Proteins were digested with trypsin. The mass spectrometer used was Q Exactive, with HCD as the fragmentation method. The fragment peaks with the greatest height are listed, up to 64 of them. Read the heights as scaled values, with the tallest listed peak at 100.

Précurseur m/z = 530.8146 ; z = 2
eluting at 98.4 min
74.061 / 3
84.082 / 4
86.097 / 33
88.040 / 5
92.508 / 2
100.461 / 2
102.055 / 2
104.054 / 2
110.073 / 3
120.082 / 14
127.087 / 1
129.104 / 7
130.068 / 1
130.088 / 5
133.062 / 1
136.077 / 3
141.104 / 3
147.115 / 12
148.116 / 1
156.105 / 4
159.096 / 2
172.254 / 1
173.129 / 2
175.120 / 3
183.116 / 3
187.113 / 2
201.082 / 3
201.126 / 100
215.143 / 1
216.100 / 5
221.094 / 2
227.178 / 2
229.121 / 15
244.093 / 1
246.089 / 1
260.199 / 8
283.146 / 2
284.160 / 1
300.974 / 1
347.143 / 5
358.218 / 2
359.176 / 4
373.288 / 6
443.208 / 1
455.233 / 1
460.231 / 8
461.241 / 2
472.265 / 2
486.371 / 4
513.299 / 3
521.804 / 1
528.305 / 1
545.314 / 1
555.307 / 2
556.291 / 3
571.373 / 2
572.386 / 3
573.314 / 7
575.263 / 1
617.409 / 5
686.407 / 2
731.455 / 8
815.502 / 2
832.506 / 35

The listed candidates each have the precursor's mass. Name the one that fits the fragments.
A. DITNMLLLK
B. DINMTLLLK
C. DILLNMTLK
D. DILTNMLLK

(A)

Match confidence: 0.99
Peak labels: y1 +K at 147.115, y2 +L at 260.199, y3 +L at 373.288, y4 +L at 486.371, y5 +M at 617.409, y6 +N at 731.455, y7 +T at 832.506, b2 +DI at 229.121, b5 +TNM at 575.263, y1-H2O at 129.104, y1-NH3 at 130.088, a1 at 88.040, a2 at 201.126, precursor-H2O++ at 521.804, int(IT) at 215.143, int(TN) at 216.100, int(LL) at 227.178, int(TNM) at 347.143, int(MLL) at 358.218, int(NML) at 359.176, int(NMLL) at 472.265, imm T at 74.061, imm K-NH3 at 84.082, imm L/I at 86.097, imm M at 104.054, y1 M+1 at 148.116